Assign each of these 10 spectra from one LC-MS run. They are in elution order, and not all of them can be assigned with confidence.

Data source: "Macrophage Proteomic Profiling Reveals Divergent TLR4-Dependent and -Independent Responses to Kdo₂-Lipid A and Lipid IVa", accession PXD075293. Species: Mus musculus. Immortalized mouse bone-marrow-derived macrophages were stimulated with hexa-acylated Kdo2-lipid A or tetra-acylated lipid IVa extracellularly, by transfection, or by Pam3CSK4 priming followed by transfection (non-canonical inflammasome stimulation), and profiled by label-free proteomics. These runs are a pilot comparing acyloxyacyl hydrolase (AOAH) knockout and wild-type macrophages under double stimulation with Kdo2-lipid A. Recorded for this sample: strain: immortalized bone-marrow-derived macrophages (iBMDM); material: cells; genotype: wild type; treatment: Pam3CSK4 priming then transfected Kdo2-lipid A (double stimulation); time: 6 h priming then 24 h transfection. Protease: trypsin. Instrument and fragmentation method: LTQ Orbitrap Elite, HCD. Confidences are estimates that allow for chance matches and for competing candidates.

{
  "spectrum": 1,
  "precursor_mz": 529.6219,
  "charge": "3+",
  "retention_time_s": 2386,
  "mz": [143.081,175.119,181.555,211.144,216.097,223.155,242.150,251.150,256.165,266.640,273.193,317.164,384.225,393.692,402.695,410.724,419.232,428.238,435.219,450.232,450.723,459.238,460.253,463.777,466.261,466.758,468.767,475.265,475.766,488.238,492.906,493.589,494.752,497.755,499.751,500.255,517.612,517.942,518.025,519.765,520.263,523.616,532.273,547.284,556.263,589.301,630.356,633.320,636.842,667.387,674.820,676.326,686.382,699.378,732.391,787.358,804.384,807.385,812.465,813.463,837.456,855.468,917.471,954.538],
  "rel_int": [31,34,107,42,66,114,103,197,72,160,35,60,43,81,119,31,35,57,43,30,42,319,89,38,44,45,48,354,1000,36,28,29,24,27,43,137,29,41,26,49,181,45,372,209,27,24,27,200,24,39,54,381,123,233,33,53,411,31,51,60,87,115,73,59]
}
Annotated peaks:
  435.219 y5
  532.273 y6
  266.640 y6²⁺
  633.320 y7
  317.164 y7²⁺
  732.391 y8
  636.842 y13²⁺
  686.382 y14²⁺
  216.097 b2
  667.387 b6
  855.468 b8
  428.238 b8²⁺
  954.538 b9
  837.456 b8-H2O
  419.232 b8-H2O²⁺
  468.767 b9-H2O²⁺
  523.616 parent-H2O³⁺
Best match: SQVRPVSTVTPGSSGK
Confidence in the match: 90%
Backbone bonds with an ion: 7 of 15; Stretches of unproven order: S1-Q2, R4-V6, S7-T8, G12-K16

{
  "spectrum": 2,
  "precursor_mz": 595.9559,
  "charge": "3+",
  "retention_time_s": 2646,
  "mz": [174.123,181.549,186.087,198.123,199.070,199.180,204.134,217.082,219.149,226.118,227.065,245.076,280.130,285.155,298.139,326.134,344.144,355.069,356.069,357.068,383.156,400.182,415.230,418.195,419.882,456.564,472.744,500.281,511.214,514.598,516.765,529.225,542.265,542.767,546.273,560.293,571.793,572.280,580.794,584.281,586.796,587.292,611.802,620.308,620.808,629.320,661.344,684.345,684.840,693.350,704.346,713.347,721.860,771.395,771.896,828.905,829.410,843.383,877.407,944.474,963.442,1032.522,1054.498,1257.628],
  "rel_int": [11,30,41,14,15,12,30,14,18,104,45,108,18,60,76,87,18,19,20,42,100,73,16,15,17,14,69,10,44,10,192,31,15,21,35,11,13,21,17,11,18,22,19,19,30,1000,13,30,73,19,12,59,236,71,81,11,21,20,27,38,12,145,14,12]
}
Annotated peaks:
  1032.522 y8
  516.765 y8²⁺
  580.794 y9²⁺
  1257.628 y10
  629.320 y10²⁺
  693.350 y11²⁺
  721.860 y12²⁺
  771.395 y13²⁺
  514.598 y13³⁺
  828.905 y14²⁺
  245.076 b2
  344.144 b3
  529.225 b5
  571.793 y9-H2O²⁺
  572.280 y9-NH3²⁺
  620.808 y10-NH3²⁺
  684.345 y11-H2O²⁺
  684.840 y11-NH3²⁺
  713.347 y12-NH3²⁺
  227.065 b2-H2O
  326.134 b3-H2O
  383.156 b4-H2O
  511.214 b5-H2O
  217.082 a2
  186.087 int(GQ)
  198.123 int(QP-CO)
  226.118 int(QP)
  285.155 int(VGQ)
  400.182 int(DVGQ)
  771.896 y13²⁺ iso1
  829.410 y14²⁺ iso1
Best match: EDVGQPQPGRE(cam)NFQK
Confidence in the match: 45%
Other contenders: EDVGQPQPGRENFQK(cam) 25%

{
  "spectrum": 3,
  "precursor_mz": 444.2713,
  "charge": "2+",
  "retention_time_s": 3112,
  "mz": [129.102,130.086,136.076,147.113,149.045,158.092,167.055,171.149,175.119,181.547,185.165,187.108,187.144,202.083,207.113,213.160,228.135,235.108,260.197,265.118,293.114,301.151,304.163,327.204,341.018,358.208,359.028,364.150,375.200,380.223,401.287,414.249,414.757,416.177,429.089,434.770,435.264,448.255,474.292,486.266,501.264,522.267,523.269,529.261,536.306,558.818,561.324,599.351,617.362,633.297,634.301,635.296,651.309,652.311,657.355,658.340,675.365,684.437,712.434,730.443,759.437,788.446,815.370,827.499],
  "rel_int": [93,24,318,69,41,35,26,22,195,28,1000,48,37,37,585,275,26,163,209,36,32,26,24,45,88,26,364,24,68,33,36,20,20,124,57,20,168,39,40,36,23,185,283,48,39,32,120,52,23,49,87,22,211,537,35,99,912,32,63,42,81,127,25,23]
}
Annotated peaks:
  147.113 y1
  448.255 y4
  759.437 y7
  380.223 y7²⁺
  327.204 b3
  129.102 y1-H2O
  130.086 y1-NH3
  187.108 y2-NH3
  435.264 parent-H2O²⁺
Best match: KPTLPFGK
Confidence in the match: 25%

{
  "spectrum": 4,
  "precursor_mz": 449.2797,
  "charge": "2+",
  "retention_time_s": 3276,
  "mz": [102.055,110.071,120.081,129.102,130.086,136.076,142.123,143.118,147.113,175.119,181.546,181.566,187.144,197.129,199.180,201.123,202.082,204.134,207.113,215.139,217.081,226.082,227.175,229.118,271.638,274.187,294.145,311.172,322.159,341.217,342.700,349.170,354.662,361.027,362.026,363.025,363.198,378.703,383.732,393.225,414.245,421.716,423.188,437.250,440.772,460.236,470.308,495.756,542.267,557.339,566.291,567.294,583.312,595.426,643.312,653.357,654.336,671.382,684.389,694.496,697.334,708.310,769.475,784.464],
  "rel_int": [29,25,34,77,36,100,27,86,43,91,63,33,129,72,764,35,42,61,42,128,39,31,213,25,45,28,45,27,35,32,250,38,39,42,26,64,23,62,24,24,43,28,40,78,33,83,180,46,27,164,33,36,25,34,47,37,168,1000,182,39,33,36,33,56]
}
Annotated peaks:
  175.119 y1
  274.187 y2
  470.308 y4
  557.339 y5
  671.382 y6
  784.464 y7
  227.175 b2
  341.217 b3
  383.732 y7-H2O²⁺
  199.180 a2
  197.129 int(PV)
  202.082 int(NS)
Best match: LINSPVVR
Confidence in the match: 99%
Backbone bonds with an ion: 6 of 7; Stretches of unproven order: P5-V6

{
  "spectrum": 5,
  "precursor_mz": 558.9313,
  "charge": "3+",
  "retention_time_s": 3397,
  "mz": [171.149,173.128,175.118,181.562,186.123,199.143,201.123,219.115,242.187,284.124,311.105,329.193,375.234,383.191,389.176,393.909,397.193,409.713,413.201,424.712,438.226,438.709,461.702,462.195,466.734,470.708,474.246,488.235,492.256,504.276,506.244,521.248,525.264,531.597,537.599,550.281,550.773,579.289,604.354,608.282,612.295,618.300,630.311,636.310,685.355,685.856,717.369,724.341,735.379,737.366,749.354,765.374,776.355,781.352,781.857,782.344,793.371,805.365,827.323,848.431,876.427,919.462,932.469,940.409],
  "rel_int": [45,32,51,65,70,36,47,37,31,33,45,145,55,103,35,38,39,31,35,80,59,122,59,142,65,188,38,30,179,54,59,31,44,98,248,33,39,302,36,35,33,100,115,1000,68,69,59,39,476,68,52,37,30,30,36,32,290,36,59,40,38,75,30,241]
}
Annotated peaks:
  175.118 y1
  329.193 y3
  492.256 y4
  579.289 y5
  636.310 y6
  735.379 y7
  781.352 y13²⁺
  630.311 b5
  793.371 b6
  397.193 b6²⁺
  940.409 b7
  470.708 b7²⁺
  474.246 y4-H2O
  618.300 y6-H2O
  717.369 y7-H2O
  749.354 y13-CH4SO²⁺
  612.295 b5-H2O
  461.702 b7-H2O²⁺
  462.195 b7-NH3²⁺
  201.123 a2
  765.374 a6
  537.599 parent-CH4SO³⁺
  311.105 int(YM(ox))
  781.857 y13²⁺ iso1
Best match: IDK(cam)TDYM(ox)VGSYGPR
Confidence in the match: 35%
Other contenders: ID(cam)KTDYM(ox)VGSYGPR 15%; IDKTD(cam)YM(ox)VGSYGPR 15%; (cam)-IDKTDYM(ox)VGSYGPR 10%

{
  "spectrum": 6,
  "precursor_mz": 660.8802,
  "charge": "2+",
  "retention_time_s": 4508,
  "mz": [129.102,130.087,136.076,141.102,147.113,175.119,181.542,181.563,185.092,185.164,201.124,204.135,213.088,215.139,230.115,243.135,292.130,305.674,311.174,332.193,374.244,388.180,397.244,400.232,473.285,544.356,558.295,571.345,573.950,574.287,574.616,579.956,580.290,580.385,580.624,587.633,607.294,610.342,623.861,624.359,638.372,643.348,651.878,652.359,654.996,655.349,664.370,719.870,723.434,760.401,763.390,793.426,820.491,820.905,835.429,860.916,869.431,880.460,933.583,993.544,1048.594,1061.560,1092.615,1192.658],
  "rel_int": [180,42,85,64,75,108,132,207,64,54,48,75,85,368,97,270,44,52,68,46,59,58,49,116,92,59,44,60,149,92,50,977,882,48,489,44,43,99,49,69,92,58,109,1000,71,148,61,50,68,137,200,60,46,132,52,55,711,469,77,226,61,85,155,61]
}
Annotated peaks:
  147.113 y1
  374.244 y3
  933.583 y8
  1192.658 y10
  388.180 b3
  558.295 b5
  1061.560 b9
  129.102 y1-H2O
  130.087 y1-NH3
  651.878 parent-H2O²⁺
  652.359 parent-NH3²⁺
  136.076 immonium Y
Best match: KSD(cam)GIYIINLK
Confidence in the match: 45%

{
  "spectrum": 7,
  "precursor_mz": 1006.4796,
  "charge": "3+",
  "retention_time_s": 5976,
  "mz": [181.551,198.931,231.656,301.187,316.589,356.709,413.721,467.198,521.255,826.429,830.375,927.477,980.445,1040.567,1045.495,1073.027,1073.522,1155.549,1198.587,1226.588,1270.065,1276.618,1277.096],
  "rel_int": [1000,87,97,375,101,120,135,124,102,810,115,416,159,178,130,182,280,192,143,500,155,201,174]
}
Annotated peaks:
  301.187 y2
  826.429 y7
  413.721 y7²⁺
  927.477 y8
  1040.567 y9
  1073.027 y18²⁺
  1226.588 y21²⁺
  467.198 b4
  1073.522 y18²⁺ iso1
Best match: ATFM(ox)VGSYGPRPEEYEFLTPVEEAPK(cam)
Confidence in the match: 30%

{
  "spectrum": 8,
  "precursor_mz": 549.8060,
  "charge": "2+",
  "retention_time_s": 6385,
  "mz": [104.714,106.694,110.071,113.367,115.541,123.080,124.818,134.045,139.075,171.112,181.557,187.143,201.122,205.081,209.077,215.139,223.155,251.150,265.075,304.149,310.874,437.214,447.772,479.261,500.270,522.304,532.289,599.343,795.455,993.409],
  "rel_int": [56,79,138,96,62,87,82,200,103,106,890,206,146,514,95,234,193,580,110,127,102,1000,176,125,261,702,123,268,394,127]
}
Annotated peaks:
  134.045 y1
  205.081 y2
  304.149 y3
  215.139 b2
  500.270 b5
  599.343 b6
  795.455 b8
  187.143 a2
Best match: TLLGDVPVVAD
Confidence in the match: 99%
Backbone bonds with an ion: 6 of 10; Stretches of unproven order: T1-L2, L3-D5, P7-V8

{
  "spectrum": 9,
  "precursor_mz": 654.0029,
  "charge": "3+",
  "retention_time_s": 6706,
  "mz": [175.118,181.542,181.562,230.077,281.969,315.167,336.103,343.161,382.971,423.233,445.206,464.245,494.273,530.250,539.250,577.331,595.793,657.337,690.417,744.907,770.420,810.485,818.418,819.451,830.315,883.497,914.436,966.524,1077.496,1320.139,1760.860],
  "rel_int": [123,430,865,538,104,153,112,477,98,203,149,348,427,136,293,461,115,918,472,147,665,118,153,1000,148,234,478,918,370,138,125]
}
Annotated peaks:
  175.118 y1
  423.233 y3
  494.273 y4
  657.337 y5
  770.420 y6
  883.497 y7
  914.436 b9
  1077.496 b10
  539.250 b10²⁺
  595.793 b11²⁺
  530.250 b10-H2O²⁺
Best match: LDDRGNTAAYLLYAFTR
Confidence in the match: 90%
Backbone bonds with an ion: 7 of 16; Stretches of unproven order: L1-A9, F15-T16

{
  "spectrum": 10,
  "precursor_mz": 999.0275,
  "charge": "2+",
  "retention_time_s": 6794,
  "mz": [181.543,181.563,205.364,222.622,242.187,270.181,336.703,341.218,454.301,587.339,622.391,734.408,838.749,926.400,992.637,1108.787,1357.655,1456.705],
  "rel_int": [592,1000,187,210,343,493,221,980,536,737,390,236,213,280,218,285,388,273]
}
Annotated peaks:
  587.339 y5
  734.408 y6
  1357.655 y11
  270.181 b2
  341.218 b3
  454.301 b4
  622.391 b6-H2O
  242.187 a2
Best match: (cam)-VLALSVETEYTFPLTEK
Confidence in the match: 40%